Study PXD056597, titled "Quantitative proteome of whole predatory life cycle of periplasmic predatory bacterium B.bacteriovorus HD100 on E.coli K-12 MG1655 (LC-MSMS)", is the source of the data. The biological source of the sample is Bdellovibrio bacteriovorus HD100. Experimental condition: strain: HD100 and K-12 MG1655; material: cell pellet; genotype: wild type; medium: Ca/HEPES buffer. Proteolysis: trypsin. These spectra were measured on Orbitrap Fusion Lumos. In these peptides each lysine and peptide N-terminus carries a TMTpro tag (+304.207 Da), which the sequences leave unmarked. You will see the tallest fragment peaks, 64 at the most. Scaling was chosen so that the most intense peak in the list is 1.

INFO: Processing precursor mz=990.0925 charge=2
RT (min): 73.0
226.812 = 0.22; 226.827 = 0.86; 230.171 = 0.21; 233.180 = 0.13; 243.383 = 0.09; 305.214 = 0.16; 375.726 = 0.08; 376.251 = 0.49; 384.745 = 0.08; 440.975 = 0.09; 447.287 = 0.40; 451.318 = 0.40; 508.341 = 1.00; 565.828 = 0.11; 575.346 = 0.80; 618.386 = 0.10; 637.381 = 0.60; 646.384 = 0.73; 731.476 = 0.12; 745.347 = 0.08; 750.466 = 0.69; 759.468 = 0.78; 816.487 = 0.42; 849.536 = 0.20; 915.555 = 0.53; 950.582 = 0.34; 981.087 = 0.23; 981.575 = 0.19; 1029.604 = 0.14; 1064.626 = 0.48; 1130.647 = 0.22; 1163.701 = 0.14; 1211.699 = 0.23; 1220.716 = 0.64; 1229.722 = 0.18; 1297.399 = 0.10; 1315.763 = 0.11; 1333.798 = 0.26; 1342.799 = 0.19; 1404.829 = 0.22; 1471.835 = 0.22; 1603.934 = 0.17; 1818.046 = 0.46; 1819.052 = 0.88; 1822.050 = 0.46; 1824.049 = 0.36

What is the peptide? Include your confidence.
AAQALGVNTVLEGK
Reliability: 99%

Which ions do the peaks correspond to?
- 305.214: tag ion
- 376.251: b1
- 447.287: b2
- 451.318: y1
- 508.341: y2
- 575.346: b3
- 618.386: a4
- 637.381: y3
- 646.384: b4
- 731.476: a5
- 750.466: y4
- 759.468: b5
- 816.487: b6
- 849.536: y5
- 915.555: b7
- 950.582: y6
- 981.087: precursor-H2O 2+
- 981.575: precursor-NH3 2+
- 1029.604: b8
- 1064.626: y7
- 1130.647: b9
- 1163.701: y8
- 1211.699: b10-H2O
- 1220.716: y9
- 1229.722: b10
- 1333.798: y10
- 1342.799: b11
- 1404.829: y11
- 1471.835: b12
- 1603.934: y13

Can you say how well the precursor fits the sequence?
m/z calculated: 990.0927. Resulting error: -0.2 ppm.

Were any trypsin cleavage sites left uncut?
No, none.

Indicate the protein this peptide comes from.
Flagellar assembly protein T C-terminal domain-containing protein (Bd2076, Q6MLD6), residues 112 to 125.

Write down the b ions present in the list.
b1, b2, b3, b4, b5, b6, b7, b8, b9, b10, b11 and b12.